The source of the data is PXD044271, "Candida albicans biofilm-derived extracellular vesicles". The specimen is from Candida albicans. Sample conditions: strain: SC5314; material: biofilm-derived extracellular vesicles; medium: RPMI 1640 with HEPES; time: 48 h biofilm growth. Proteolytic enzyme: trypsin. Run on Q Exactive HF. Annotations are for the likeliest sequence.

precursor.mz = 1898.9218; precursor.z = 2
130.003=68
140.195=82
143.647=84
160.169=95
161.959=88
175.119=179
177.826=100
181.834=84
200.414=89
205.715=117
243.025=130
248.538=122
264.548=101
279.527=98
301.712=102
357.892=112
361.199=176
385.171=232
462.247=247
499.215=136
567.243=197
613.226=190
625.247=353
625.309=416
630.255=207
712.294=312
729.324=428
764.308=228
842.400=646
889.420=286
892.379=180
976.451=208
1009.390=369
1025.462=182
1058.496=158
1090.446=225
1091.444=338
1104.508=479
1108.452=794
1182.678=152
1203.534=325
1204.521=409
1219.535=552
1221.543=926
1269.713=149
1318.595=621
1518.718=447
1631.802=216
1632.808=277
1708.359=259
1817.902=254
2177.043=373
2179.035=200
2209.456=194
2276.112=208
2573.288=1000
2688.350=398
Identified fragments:
  175.119 y(1)
  361.199 y(2)
  462.247 y(3)
  625.309 y(4)
  889.420 y(6)
  976.451 y(7)
  1104.508 y(8)
  1219.535 y(9)
  1631.802 y(13)
  1817.902 y(15)
  2177.043 y(20)
  2573.288 y(24)
  764.308 b(7)
  1009.390 b(9)
  1108.452 b(10)
  1221.543 b(11)
  1318.595 b(12)
  1518.718 b(14)
  2276.112 b(23)
  1090.446 b(10)-18
  1203.534 b(11)-18
  1204.521 b(11)-17
  385.171 PGTE internal
  499.215 PGTEN internal
  630.255 PGTENM internal
  1091.444 b(10)-18 isotope
  1632.808 y(13) isotope
Putative IDs:
1. TDYPGTENMVIPTVVGGGSTSVITVVDQSTYYTWR as its M+3 isotope (prob. 99%)
Mods: none
Matched intensity: 65%
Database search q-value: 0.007
Source protein: Secreted beta-glucosidase SUN41 (SUN41, Q59NP5)